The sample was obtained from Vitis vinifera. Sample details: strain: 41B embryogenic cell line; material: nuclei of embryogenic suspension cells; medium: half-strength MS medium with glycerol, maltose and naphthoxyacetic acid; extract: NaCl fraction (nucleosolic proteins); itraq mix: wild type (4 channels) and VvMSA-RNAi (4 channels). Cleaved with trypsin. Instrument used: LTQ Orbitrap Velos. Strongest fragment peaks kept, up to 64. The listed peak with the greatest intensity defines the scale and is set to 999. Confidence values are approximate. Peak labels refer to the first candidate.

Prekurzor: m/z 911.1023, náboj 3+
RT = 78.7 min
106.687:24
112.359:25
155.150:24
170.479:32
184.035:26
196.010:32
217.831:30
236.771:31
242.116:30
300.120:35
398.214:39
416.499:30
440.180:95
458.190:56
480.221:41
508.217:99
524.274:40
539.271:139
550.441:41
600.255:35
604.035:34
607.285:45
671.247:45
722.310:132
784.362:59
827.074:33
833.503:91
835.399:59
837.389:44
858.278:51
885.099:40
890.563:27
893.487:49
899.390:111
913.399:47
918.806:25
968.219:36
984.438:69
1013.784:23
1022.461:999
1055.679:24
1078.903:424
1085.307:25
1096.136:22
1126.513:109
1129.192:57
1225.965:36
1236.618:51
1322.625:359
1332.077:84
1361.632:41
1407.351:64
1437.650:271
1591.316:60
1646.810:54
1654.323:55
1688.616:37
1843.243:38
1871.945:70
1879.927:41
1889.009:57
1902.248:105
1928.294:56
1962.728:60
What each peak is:
y19 2+ 1022.461
y12 1322.625
y13 1437.650
y10 1126.513
int PTDGH 508.217
y8 984.438
y6 784.362
b5-H2O 458.190
y7 913.399
int PTDGHV 607.285
y15 2+ 837.389
b3-H2O 300.120
Shortlist:
* ESTGTVLPTDGHVDPVAAAEEIAFC[Methylthio]R - very likely
Mods: methylthio (MMTS) blocking on C25 | Elemental formula: C116H183N31O41S2 | Precursor mass error: +8.1 ppm | Observed mass: 2730.285 Da | Residues the ladder does not order: E1-L7, P8-G11, H12-V13, P15-V16, E21-R26